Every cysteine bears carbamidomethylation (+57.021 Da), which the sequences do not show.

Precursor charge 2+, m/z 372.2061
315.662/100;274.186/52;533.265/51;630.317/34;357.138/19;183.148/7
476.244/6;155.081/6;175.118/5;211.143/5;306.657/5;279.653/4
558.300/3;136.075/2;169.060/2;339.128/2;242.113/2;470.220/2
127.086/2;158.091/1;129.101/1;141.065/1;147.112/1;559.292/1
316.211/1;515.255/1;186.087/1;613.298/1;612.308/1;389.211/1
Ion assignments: 175.118 y1, 274.186 y2, 389.211 y3, 476.244 y4, 533.265 y5, 630.317 y6, 315.662 y6^2+, 211.143 b2, 470.220 b5, 158.091 y1-NH3, 515.255 y5-H2O, 612.308 y6-H2O, 306.657 y6-H2O^2+, 183.148 a2, 127.086 PG-CO internal, 155.081 PG internal, 242.113 PGS internal, 357.138 PGSD internal
Putative peptide: LPGSDVR
Posterior probability: 99%
PTMs: none
Molecular formula: C31H54N10O11
Bond coverage: 6 of 6
Protein: MoaB/Mog domain-containing protein (moc-1, G5EGH2)
Residues: 151-157
Residues the ladder does not order: none

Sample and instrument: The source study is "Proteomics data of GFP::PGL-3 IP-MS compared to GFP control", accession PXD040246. organism=Caenorhabditis elegans. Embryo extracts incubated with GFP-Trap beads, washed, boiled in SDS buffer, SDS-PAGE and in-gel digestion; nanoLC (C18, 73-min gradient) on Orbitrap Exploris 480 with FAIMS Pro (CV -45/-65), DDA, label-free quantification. The protease here was trypsin. Spectra were recorded on Orbitrap Exploris 480 using HCD fragmentation.